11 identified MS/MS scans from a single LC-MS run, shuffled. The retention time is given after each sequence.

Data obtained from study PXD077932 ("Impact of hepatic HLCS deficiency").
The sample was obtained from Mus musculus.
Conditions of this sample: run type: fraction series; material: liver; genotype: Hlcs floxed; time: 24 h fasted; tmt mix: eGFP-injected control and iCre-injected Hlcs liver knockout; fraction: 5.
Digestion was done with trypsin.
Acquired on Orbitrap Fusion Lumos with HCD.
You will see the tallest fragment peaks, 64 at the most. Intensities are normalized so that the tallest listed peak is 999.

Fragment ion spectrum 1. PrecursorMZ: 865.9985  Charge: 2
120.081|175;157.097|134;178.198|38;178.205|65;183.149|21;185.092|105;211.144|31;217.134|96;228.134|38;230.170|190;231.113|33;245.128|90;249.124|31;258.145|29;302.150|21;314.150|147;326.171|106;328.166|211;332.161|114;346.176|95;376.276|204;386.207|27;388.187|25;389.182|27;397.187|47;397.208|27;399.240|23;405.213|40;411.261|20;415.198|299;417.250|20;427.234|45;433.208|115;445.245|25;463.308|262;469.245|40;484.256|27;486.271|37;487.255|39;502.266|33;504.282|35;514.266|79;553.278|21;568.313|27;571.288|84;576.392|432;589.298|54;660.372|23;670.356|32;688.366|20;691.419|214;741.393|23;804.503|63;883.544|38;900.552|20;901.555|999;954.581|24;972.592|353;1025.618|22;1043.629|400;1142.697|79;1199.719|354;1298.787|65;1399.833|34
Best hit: SPFTVGVAAPLDLSK[+229.1629] (99%)
Fragment matches:
m/z 901.555: y(6)
m/z 576.392: y(3)
m/z 1043.629: y(8)
m/z 1199.719: y(10)
m/z 972.592: y(7)
m/z 415.198: b(4)-H2O
m/z 463.308: y(2)
m/z 691.419: y(4)
m/z 328.166: int PFT-H2O
m/z 376.276: y(1)
m/z 230.170: whole tag
m/z 120.081: immonium F
m/z 314.150: b(3)-H2O
m/z 157.097: a(2)
m/z 433.208: b(4)
m/z 332.161: b(3)
m/z 326.171: int PLD
m/z 185.092: b(2)
m/z 217.134: int PF-CO
m/z 346.176: int PFT
m/z 245.128: int PF
m/z 571.288: b(6)-H2O
m/z 1142.697: y(9)
m/z 514.266: b(5)-H2O
m/z 1298.787: y(11)
m/z 804.503: y(5)
m/z 589.298: b(6)
m/z 405.213: a(4)
m/z 228.134: int GVA
m/z 883.544: y(6)-H2O
m/z 1399.833: y(12)
m/z 502.266: int PFTVG
m/z 231.113: int FT-H2O
m/z 670.356: b(7)-H2O
m/z 211.144: int PL
m/z 249.124: int FT
m/z 258.145: int TVG
m/z 397.208: int APLD
m/z 445.245: int PFTV
m/z 954.581: y(7)-H2O
m/z 741.393: b(8)-H2O
m/z 660.372: a(7)
m/z 1025.618: y(8)-H2O
m/z 183.149: int PL-CO
m/z 688.366: b(7)
RT: 64.5 min

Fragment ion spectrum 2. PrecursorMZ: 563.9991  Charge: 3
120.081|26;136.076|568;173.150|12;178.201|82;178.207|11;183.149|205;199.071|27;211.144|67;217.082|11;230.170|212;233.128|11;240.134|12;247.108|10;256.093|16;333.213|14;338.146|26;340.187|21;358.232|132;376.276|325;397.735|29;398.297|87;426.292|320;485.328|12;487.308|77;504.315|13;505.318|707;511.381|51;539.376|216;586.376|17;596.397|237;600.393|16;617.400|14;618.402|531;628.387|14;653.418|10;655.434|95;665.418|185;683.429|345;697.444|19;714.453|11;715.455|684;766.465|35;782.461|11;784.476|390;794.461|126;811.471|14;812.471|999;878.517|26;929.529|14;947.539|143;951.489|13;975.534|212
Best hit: [+229.1629]-PVIGSEYPLEK[+229.1629] (99%)
Fragment matches:
m/z 812.471: b(6)
m/z 505.318: y(2)
m/z 715.455: y(4)
m/z 136.076: immonium Y
m/z 618.402: y(3)
m/z 784.476: a(6)
m/z 683.429: b(5)
m/z 376.276: y(1)
m/z 426.292: b(2)
m/z 596.397: b(4)
m/z 539.376: b(3)
m/z 230.170: whole tag
m/z 975.534: b(7)
m/z 183.149: int PL-CO
m/z 665.418: b(5)-H2O
m/z 947.539: a(7)
m/z 358.232: y(4) 2+
m/z 794.461: b(6)-H2O
m/z 655.434: a(5)
m/z 398.297: a(2)
m/z 487.308: y(2)-H2O
m/z 211.144: int PL
m/z 511.381: a(3)
m/z 199.071: int SE-H2O
m/z 878.517: y(5)
m/z 340.187: int PLE
m/z 697.444: y(4)-H2O
m/z 600.393: y(3)-H2O
m/z 217.082: int SE
RT: 58.8 min

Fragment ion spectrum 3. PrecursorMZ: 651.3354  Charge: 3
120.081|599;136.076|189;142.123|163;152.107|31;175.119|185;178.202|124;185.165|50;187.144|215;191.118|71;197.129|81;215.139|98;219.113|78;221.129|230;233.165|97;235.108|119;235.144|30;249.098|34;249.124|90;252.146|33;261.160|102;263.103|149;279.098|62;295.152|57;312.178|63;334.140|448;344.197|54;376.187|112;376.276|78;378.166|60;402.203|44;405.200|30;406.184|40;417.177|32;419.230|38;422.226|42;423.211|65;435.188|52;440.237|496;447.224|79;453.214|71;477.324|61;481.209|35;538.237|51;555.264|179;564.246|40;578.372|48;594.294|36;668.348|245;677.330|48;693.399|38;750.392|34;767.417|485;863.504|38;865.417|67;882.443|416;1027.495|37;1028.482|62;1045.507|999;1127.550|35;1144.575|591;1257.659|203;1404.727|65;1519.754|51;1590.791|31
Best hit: ITFADFLVYDVLDQHR (99%)
Fragment matches:
m/z 1045.507: y(8)
m/z 120.081: immonium F
m/z 1144.575: y(9)
m/z 440.237: y(3)
m/z 767.417: y(6)
m/z 334.140: int FAD
m/z 882.443: y(7)
m/z 668.348: y(5)
m/z 221.129: int TF-CO
m/z 187.144: a(2)
m/z 1257.659: y(10)
m/z 136.076: immonium Y
m/z 175.119: y(1)
m/z 555.264: y(4)
m/z 263.103: int DF
m/z 235.108: int DF-CO
m/z 376.187: int DFL
m/z 261.160: int FL
m/z 215.139: b(2)
m/z 233.165: int FL-CO
m/z 249.124: int TF
m/z 197.129: b(2)-H2O
m/z 447.224: int ADFL
m/z 219.113: int FA
m/z 191.118: int FA-CO
m/z 865.417: y(7)-NH3
m/z 1404.727: y(11)
m/z 423.211: y(3)-NH3
m/z 312.178: y(2)
m/z 1028.482: y(8)-NH3
m/z 279.098: int YD
m/z 378.166: int VYD
m/z 295.152: y(2)-NH3
m/z 344.197: b(3)-H2O
m/z 435.188: int TFAD
m/z 1519.754: y(12)
m/z 538.237: y(4)-NH3
m/z 677.330: b(6)-H2O
m/z 422.226: y(3)-H2O
m/z 1027.495: y(8)-H2O
m/z 481.209: int FADF
m/z 1127.550: y(9)-NH3
m/z 750.392: y(6)-NH3
m/z 1590.791: y(13)
RT: 79.7 min

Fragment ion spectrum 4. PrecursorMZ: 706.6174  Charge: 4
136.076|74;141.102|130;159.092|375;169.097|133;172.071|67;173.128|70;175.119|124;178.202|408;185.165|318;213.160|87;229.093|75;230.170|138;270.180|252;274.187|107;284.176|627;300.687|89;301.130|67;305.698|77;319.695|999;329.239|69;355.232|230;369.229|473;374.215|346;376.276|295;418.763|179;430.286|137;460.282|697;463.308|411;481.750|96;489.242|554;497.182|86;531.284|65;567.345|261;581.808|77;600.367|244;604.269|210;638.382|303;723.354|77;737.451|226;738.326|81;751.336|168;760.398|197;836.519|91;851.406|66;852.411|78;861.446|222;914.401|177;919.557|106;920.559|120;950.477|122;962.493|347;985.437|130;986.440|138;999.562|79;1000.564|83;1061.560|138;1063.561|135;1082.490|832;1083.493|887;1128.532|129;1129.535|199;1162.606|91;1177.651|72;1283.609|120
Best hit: IVGAPM[+15.9949]HDLLLWNNATVTTC[+57.0215]HSK[+229.1629] (95%)
Fragment matches:
m/z 463.308: y(2)
m/z 159.092: immonium W
m/z 962.493: y(6)
m/z 185.165: a(2)
m/z 376.276: y(1)
m/z 270.180: b(3)
m/z 600.367: y(3)
m/z 861.446: y(5)
m/z 760.398: y(4)
m/z 1061.560: y(7)
m/z 230.170: whole tag
m/z 1063.561: b(10)
m/z 950.477: b(9)
m/z 481.750: y(6) 2+
m/z 1162.606: y(8)
m/z 300.687: y(3) 2+
m/z 213.160: b(2)
m/z 497.182: int PM[+15.9949]HD
m/z 1000.564: b(10)-CH4SO iso1
m/z 999.562: b(10)-CH4SO
m/z 723.354: int PM[+15.9949]HDLL
m/z 581.808: y(8) 2+
m/z 531.284: y(7) 2+
RT: 57.0 min

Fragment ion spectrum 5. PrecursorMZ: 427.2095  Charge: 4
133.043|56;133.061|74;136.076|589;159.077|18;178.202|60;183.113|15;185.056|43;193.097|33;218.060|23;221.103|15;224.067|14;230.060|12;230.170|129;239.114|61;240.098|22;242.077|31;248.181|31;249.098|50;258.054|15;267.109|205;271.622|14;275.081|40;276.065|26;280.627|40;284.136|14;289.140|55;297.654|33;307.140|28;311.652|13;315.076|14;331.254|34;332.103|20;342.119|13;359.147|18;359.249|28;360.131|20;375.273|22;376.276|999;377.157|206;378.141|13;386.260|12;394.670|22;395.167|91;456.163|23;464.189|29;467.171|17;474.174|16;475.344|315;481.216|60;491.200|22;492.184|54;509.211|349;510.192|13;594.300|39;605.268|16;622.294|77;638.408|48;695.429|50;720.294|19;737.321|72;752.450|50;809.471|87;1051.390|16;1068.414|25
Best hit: HEQNIDC[+57.0215]GGGYVK[+229.1629] (99%)
Fragment matches:
m/z 376.276: y(1)
m/z 136.076: immonium Y
m/z 509.211: b(4)
m/z 475.344: y(2)
m/z 377.157: b(3)-H2O
m/z 267.109: b(2)
m/z 230.170: whole tag
m/z 395.167: b(3)
m/z 809.471: y(6)
m/z 622.294: b(5)
m/z 737.321: b(6)
m/z 239.114: a(2)
m/z 481.216: a(4)
m/z 133.043: immonium C(cam)
m/z 492.184: b(4)-NH3
m/z 752.450: y(5)
m/z 249.098: b(2)-H2O
m/z 695.429: y(4)
m/z 638.408: y(3)
m/z 275.081: int C[+57.0215]GG
m/z 594.300: a(5)
m/z 359.249: y(1)-NH3
m/z 276.065: int DC[+57.0215]
m/z 1068.414: b(10)
m/z 218.060: int C[+57.0215]G
m/z 491.200: b(4)-H2O
m/z 332.103: int C[+57.0215]GGG
m/z 720.294: b(6)-NH3
m/z 1051.390: b(10)-NH3
m/z 605.268: b(5)-NH3
m/z 378.141: b(3)-NH3
m/z 311.652: b(5) 2+
RT: 28.7 min

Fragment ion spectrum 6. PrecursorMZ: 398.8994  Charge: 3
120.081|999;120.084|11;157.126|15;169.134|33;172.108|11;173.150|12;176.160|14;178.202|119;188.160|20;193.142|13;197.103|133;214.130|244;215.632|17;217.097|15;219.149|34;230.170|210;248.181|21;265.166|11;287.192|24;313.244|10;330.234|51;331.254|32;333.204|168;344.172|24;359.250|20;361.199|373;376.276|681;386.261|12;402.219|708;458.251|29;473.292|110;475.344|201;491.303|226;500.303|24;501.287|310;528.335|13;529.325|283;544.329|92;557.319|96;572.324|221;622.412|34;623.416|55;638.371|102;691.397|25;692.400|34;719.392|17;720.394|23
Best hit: GRFPVFDK[+229.1629] (99%)
Fragment matches:
m/z 120.081: immonium F
m/z 376.276: y(1)
m/z 361.199: b(3)
m/z 529.325: a(5)
m/z 214.130: b(2)
m/z 491.303: y(2)
m/z 230.170: whole tag
m/z 333.204: a(3)
m/z 197.103: b(2)-NH3
m/z 473.292: y(2)-H2O
m/z 638.371: y(3)
m/z 557.319: b(5)
m/z 458.251: b(4)
m/z 344.172: b(3)-NH3
m/z 359.250: y(1)-NH3
RT: 49.4 min

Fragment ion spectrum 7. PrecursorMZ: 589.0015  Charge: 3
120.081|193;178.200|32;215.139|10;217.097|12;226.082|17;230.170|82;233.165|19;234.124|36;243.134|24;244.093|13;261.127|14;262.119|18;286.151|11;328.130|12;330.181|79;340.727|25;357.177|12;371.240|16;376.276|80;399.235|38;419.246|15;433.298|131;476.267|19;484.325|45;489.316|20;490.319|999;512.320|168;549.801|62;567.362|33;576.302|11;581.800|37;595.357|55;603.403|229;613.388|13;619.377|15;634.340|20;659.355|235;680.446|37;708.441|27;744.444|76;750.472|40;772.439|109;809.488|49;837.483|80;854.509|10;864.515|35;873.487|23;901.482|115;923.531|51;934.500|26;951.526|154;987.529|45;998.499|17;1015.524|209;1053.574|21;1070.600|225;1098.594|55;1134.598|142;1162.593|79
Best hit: RELLM[+15.9949]LENFIGGK[+229.1629] (99%)
Fragment matches:
m/z 490.319: y(3)
m/z 659.355: b(5)
m/z 603.403: y(4)
m/z 1015.524: b(8)
m/z 120.081: immonium F
m/z 512.320: b(4)
m/z 951.526: b(8)-CH4SO
m/z 1134.598: a(9)
m/z 433.298: y(2)
m/z 901.482: b(7)
m/z 772.439: b(6)
m/z 230.170: whole tag
m/z 376.276: y(1)
m/z 837.483: b(7)-CH4SO
m/z 330.181: b(5) 2+
m/z 1162.593: b(9)
m/z 744.444: a(6)
m/z 1098.594: b(9)-CH4SO
m/z 595.357: b(5)-CH4SO
m/z 987.529: a(8)
m/z 484.325: a(4)
m/z 750.472: y(5)
m/z 399.235: b(3)
m/z 581.800: b(9) 2+
m/z 234.124: int NF-CO
m/z 864.515: y(6)
m/z 708.441: b(6)-CH4SO
m/z 243.134: int EL
m/z 873.487: a(7)
m/z 262.119: int NF
m/z 226.082: int EN-H2O
m/z 998.499: b(8)-NH3
m/z 371.240: a(3)
m/z 261.127: int LM[+15.9949]
m/z 244.093: int EN
m/z 357.177: int LEN
m/z 286.151: b(2)
m/z 215.139: int EL-CO
RT: 64.0 min

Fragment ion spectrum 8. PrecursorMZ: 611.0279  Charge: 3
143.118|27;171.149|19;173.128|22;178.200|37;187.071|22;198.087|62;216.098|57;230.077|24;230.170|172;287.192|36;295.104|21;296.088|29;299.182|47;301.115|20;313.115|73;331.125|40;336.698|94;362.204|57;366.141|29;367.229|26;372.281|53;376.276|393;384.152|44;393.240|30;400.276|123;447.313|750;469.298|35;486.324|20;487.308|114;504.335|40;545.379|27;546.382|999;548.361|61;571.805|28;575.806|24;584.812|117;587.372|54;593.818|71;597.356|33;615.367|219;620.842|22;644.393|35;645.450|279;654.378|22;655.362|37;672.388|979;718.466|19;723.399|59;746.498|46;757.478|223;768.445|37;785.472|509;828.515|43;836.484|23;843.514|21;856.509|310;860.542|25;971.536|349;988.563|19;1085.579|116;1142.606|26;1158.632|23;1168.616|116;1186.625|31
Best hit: [+229.1629]-GISQGLADNTVVAK[+229.1629] (99%)
Fragment matches:
m/z 546.382: y(3)
m/z 672.388: b(5)
m/z 447.313: y(2)
m/z 785.472: b(6)
m/z 376.276: y(1)
m/z 971.536: b(8)
m/z 856.509: b(7)
m/z 645.450: y(4)
m/z 757.478: a(6)
m/z 615.367: b(4)
m/z 230.170: whole tag
m/z 400.276: b(2)
m/z 1168.616: b(10)-H2O
m/z 1085.579: b(9)
m/z 487.308: b(3)
m/z 313.115: int DNT-H2O
m/z 198.087: int SQ-H2O
m/z 216.098: int SQ
m/z 587.372: a(4)
m/z 372.281: a(2)
m/z 746.498: y(5)
m/z 828.515: a(7)
m/z 331.125: int DNT
m/z 655.362: b(5)-NH3
m/z 768.445: b(6)-NH3
m/z 287.192: b(1)
m/z 469.298: b(3)-H2O
m/z 644.393: a(5)
m/z 597.356: b(4)-H2O
m/z 1186.625: b(10)
m/z 860.542: y(6)
m/z 230.077: int DN
m/z 1158.632: a(10)
m/z 654.378: b(5)-H2O
m/z 187.071: int AD
m/z 843.514: y(6)-NH3
m/z 301.115: int ADN
RT: 53.0 min

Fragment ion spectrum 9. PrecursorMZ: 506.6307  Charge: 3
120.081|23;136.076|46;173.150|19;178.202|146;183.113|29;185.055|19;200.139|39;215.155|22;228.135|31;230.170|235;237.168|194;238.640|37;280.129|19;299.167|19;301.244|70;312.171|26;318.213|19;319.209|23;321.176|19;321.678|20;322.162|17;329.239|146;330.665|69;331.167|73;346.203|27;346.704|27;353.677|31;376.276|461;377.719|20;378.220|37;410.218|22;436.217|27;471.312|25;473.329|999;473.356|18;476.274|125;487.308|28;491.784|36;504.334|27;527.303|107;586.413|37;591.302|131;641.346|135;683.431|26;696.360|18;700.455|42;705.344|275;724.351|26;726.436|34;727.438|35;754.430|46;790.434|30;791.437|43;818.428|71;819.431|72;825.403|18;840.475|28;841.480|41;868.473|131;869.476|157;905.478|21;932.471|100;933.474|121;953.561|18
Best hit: [+229.1629]-VM[+15.9949]DNLNLPK[+229.1629] (99%)
Fragment matches:
m/z 473.329: y(2)
m/z 376.276: y(1)
m/z 705.344: b(4)
m/z 230.170: whole tag
m/z 237.168: y(2) 2+
m/z 329.239: b(1)
m/z 641.346: b(4)-CH4SO
m/z 591.302: b(3)
m/z 868.473: b(6)-CH4SO
m/z 476.274: b(2)
m/z 527.303: b(3)-CH4SO
m/z 932.471: b(6)
m/z 819.431: b(5) iso1
m/z 818.428: b(5)
m/z 301.244: a(1)
m/z 754.430: b(5)-CH4SO
m/z 700.455: y(4)
m/z 200.139: int NL-CO
m/z 586.413: y(3)
m/z 228.135: int NL
m/z 790.434: a(5)
m/z 683.431: y(4)-NH3
RT: 53.0 min

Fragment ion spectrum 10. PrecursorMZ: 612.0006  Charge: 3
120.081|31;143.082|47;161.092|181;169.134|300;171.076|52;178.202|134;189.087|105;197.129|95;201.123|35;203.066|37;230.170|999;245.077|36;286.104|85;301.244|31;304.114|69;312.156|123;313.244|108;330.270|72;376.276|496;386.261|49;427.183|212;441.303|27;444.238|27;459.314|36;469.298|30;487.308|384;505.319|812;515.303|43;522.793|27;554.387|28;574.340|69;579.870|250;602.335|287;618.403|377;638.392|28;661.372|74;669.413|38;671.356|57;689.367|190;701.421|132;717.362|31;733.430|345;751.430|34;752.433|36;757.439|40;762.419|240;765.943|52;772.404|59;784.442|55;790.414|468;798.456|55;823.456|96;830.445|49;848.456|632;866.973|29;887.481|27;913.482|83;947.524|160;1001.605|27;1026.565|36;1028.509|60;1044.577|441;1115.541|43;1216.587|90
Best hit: TSDEK[+229.1629]PVDDIEK[+229.1629] (99%)
Fragment matches:
m/z 230.170: whole tag
m/z 505.319: y(2)
m/z 848.456: y(5)
m/z 376.276: y(1)
m/z 790.414: b(5)
m/z 1044.577: y(7)
m/z 487.308: y(2)-H2O
m/z 618.403: y(3)
m/z 733.430: y(4)
m/z 169.134: int PV-CO
m/z 602.335: int DEK[+229.1629]
m/z 762.419: a(5)
m/z 427.183: int PVDD
m/z 689.367: int SDEK[+229.1629]
m/z 161.092: a(2)
m/z 947.524: y(6)
m/z 701.421: y(8) 2+
m/z 312.156: int PVD
m/z 189.087: b(2)
m/z 823.456: y(10) 2+
m/z 197.129: int PV
m/z 1216.587: b(9)
m/z 286.104: b(3)-H2O
m/z 304.114: b(3)
m/z 772.404: b(5)-H2O
m/z 171.076: b(2)-H2O
m/z 765.943: y(9) 2+
m/z 830.445: y(5)-H2O
m/z 669.413: int K[+229.1629]PVD
m/z 203.066: int SD
m/z 245.077: int DE
m/z 1026.565: y(7)-H2O
m/z 866.973: y(11) 2+
m/z 554.387: int K[+229.1629]PV
m/z 444.238: b(6) 2+
m/z 522.793: y(7) 2+
RT: 38.2 min

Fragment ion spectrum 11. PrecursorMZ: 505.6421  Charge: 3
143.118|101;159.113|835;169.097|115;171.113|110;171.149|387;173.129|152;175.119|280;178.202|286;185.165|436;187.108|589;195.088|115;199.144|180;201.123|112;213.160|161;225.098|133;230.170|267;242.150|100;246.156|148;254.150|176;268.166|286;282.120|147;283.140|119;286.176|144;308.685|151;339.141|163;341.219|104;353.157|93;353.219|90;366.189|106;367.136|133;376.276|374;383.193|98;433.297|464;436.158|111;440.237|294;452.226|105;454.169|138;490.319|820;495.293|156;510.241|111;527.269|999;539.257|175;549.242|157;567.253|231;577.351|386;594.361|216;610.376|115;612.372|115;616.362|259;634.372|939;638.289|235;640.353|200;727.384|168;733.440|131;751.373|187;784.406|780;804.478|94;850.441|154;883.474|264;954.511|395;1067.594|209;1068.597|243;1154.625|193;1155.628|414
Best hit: VLQATVVAVGSGGK[+229.1629] (99%)
Fragment matches:
m/z 634.372: y(5)
m/z 490.319: y(3)
m/z 433.297: y(2)
m/z 185.165: a(2)
m/z 577.351: y(4)
m/z 376.276: y(1)
m/z 230.170: whole tag
m/z 616.362: y(5)-H2O
m/z 594.361: b(6)-H2O
m/z 213.160: b(2)
m/z 495.293: b(5)-H2O
m/z 308.685: y(5)-H2O 2+
m/z 733.440: y(6)
m/z 612.372: b(6)
m/z 341.219: b(3)
m/z 804.478: y(7)
RT: 47.7 min